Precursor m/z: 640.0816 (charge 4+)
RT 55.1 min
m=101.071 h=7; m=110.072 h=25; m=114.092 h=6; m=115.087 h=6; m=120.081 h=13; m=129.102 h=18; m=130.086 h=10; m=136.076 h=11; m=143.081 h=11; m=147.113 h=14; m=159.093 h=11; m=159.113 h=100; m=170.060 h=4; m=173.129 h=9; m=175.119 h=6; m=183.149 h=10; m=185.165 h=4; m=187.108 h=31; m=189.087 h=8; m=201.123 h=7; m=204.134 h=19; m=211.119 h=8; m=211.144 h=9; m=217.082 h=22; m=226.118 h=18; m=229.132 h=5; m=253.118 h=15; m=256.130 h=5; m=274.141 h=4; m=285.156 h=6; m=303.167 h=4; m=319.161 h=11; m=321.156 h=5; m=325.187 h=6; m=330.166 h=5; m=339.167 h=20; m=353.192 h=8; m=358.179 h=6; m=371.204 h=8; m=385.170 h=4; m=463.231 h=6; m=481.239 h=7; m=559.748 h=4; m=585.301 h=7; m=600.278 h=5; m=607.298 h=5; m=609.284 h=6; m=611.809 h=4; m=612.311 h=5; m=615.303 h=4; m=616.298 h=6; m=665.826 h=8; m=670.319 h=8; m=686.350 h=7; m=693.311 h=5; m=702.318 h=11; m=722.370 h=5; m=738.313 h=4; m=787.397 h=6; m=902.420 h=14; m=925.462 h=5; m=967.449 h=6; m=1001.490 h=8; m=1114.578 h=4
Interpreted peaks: 147.11 -> y1; 585.30 -> y5; 787.40 -> y7; 902.42 -> y8; 1001.49 -> y9; 1114.58 -> y10; 611.81 -> y22^4; 211.14 -> b2; 686.35 -> b6; 616.30 -> b11^2; 665.83 -> b12^2; 722.37 -> b13^2; 129.10 -> y1-H2O; 130.09 -> y1-NH3; 183.15 -> a2; 325.19 -> PQV internal; 101.07 -> Q immonium; 110.07 -> H immonium; 136.08 -> Y immonium
Best hit: IPQVTM[+15.9949]GYSHTVLLVDTTHEATK - 0.90
Modified residues: oxidation on M6
Formula: C112H181N29O37S
Theoretical neutral mass: 2556.2894 Da
Precursor mass error: +3.1 ppm
Intensity explained: 27%
Bond coverage: 11 of 22

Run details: The sample comes from Drosophila melanogaster. Peptides were generated by digestion with trypsin. MS/MS on Q Exactive, fragmentation by HCD.